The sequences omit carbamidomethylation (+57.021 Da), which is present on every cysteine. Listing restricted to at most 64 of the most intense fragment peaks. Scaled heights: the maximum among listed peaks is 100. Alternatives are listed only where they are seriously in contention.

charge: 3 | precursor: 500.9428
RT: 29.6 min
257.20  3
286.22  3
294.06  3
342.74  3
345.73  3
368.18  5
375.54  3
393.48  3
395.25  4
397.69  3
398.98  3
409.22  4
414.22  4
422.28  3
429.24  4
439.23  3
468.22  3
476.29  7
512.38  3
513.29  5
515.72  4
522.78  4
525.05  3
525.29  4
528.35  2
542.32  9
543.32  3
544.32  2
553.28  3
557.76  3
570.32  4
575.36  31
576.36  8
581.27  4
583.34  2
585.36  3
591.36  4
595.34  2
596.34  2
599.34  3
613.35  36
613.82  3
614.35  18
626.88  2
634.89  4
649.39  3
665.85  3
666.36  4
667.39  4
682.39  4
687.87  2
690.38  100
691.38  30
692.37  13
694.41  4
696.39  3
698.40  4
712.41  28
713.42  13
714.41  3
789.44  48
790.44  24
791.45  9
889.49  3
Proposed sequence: AKNDLAVVDVRIGM
ID confidence: 99%
Close rivals: none close
Chemical formula: C64H113N19O20S
Monoisotopic mass: 1499.8130 Da
Share of listed intensity explained: 67%
Cleavages seen: 8 of 13
Protein: Nucleolin (NCL, P19338)
Protein positions: 332-345
Precursor neutral mass: 1499.807 Da
Specificity: one end was not made by the enzyme
Order taken from the database: A1-D4, I12-M14
Fragment ions:
286.22	a3
429.24	b4
476.29	y4
513.29	b10(2+)
525.29	b5-NH3
542.32	b5
543.32	b5 M+1
575.36	y5
576.36	y5 M+1
591.36	b11(2+)
595.34	b6-H2O
613.35	b6
690.38	y6
691.38	y6 M+1
712.41	b7
713.42	b7 M+1
789.44	y7
790.44	y7 M+1

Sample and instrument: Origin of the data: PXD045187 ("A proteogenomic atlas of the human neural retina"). The sample was taken from Homo sapiens. Proteins were subjected to digestion with chymotrypsin. Instrument of acquisition: timsTOF Pro 2. Fragment tolerance: 0.5 m/z.